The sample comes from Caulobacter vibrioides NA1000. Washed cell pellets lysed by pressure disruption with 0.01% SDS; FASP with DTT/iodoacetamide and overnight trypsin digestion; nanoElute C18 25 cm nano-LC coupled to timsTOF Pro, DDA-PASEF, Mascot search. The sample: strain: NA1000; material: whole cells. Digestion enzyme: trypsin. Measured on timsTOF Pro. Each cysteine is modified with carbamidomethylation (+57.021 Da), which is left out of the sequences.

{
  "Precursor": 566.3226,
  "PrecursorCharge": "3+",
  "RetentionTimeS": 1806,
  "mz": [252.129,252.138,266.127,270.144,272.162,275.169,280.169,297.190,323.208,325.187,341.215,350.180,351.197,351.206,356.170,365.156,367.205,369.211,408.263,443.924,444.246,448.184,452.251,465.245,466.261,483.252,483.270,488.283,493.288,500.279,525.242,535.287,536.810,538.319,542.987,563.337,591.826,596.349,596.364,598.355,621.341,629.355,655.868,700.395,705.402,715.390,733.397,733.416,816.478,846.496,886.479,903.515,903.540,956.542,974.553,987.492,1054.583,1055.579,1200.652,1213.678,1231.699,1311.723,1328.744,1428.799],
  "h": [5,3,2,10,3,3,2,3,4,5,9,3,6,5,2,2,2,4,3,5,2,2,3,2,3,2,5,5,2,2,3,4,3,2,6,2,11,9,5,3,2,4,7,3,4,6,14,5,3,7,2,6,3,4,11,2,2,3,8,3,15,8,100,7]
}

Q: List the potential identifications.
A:
#1 APTVPGTVAGLHLAHQK: high, 99%

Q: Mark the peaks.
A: b3-H2O at 252.138, internal-HQ at 266.127, b3 at 270.144, internal-TVA at 272.162, y2 at 275.169, a4 at 341.215, b4-H2O at 351.206, y6++ at 367.205, b4 at 369.211, internal-PTVPG at 452.251, b5 at 466.261, internal-PGTVAG at 483.252, y4 at 483.270, y5 at 596.349, y13-H2O++ at 655.868, b8-H2O at 705.402, y6 at 733.416, y7 at 846.496, y8-NH3 at 886.479, y8 at 903.515, y9 at 974.553, y12-H2O at 1213.678, y12 at 1231.699, y13-NH3 at 1311.723, y13 at 1328.744

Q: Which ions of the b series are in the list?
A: b3, b4 and b5.

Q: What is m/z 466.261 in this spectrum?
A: At m/z 466.261: b5, corresponding to the first 5 residues (APTVP), charge 1+.